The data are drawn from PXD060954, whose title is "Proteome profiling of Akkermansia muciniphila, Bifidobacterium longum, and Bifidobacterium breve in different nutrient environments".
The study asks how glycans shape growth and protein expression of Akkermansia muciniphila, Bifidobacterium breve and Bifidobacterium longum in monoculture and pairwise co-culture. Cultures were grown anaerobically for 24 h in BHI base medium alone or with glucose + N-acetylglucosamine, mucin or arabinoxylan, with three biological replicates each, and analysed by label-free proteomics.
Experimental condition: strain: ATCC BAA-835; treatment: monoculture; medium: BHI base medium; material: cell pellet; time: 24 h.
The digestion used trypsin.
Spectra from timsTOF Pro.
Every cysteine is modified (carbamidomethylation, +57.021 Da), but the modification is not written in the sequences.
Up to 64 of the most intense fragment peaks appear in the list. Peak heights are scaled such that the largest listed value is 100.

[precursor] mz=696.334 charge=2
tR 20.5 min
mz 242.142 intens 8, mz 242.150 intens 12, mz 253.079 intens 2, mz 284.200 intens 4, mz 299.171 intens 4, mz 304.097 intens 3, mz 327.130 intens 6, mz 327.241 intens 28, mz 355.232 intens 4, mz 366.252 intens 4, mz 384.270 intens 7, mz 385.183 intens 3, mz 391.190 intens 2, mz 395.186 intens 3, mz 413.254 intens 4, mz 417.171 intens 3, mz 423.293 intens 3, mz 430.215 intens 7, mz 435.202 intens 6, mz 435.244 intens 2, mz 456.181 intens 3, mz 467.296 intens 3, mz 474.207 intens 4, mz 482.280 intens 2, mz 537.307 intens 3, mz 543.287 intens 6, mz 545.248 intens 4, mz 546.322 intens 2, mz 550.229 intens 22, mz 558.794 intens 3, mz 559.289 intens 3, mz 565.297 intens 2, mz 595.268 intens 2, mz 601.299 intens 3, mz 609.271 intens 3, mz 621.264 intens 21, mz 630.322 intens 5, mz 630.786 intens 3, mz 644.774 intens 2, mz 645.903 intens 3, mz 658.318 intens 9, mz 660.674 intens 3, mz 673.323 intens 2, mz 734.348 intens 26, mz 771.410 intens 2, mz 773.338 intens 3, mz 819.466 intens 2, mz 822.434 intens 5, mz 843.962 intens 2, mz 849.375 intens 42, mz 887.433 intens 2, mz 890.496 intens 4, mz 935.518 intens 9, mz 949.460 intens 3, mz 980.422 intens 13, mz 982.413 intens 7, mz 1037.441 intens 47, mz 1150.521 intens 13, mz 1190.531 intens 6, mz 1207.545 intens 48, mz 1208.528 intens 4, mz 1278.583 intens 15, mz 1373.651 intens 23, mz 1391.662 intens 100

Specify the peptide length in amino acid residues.
Its length is 13 residues.

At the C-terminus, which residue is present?
Arginine (R)

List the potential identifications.
1. IAGLGMDLADMER (high)

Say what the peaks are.
242.150,b3
299.171,AGLG internal
304.097,GMD internal
327.241,a4
355.232,b4
435.202,y3
550.229,y4
595.268,y11-H2O(2+)
621.264,y5
630.786,y12-H2O(2+)
658.318,b7
734.348,y6
771.410,b8
849.375,y7
980.422,y8
1037.441,y9
1150.521,y10
1190.531,y11-NH3
1207.545,y11
1278.583,y12
1391.662,precursor